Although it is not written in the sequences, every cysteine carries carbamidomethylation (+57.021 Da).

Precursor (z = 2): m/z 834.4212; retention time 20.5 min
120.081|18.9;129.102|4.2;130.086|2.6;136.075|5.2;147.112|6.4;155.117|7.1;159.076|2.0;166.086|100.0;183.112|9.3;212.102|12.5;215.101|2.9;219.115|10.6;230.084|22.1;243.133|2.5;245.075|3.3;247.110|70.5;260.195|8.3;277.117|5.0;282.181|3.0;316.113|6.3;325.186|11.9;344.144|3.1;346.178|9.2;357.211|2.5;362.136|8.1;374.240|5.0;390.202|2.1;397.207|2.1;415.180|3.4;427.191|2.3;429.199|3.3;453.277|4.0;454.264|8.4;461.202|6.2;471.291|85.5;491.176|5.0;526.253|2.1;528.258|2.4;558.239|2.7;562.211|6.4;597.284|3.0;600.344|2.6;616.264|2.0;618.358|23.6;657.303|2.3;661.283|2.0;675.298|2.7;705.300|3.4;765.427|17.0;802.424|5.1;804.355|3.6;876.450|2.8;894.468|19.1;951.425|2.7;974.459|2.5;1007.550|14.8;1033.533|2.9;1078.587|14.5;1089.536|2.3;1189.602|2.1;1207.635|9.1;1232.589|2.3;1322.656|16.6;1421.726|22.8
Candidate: VM(+15.99)VDEALEFFPNLK
Conf.: very high, 99%
Could also be: none
Modifications: oxidation on M2
Elemental formula: C77H118N16O23S
Calculated monoisotopic mass: 1666.8276 Da
Bonds covered: 12 of 13
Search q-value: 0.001
Taxon: Dictyostelium discoideum
Order not shown by the fragments: V1-M2
Matched peaks: 120.081 -> imm. F, 129.102 -> y1-H2O+, 130.086 -> y1-NH3+, 147.112 -> y1+, 183.112 -> b2-CH4SO+, 212.102 -> int(PN), 215.101 -> int(VD), 219.115 -> a2+, 243.133 -> int(LE), 245.075 -> int(DE), 247.110 -> b2+, 260.195 -> y2+, 277.117 -> int(EF), 282.181 -> b3-CH4SO+, 316.113 -> int(DEA), 325.186 -> int(PNL), 344.144 -> int(VDE), 346.178 -> b3+, 357.211 -> y3-NH3+, 362.136 -> int(M(+15.99)VD), 374.240 -> y3+, 390.202 -> int(LEF), 397.207 -> b4-CH4SO+, 415.180 -> int(VDEA), 429.199 -> int(DEAL), 453.277 -> y4-H2O+, 454.264 -> y4-NH3+, 461.202 -> b4+, 471.291 -> y4+, 491.176 -> int(M(+15.99)VDE), 597.284 -> b6-CH4SO+, 618.358 -> y5+, 661.283 -> b6+, 765.427 -> y6+, 802.424 -> precursor-CH4SO++, 876.450 -> y7-H2O+, 894.468 -> y7+, 1007.550 -> y8+, 1078.587 -> y9+, 1207.635 -> y10+, 1322.656 -> y11+, 1421.726 -> y12+

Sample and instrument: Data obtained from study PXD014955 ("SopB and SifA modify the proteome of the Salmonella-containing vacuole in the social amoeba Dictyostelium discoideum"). The study covers Dictyostelium discoideum and Salmonella enterica subsp. enterica serovar Typhimurium str. 14028S. Proteins were digested with trypsin. Spectra from Q Exactive, fragmentation method HCD.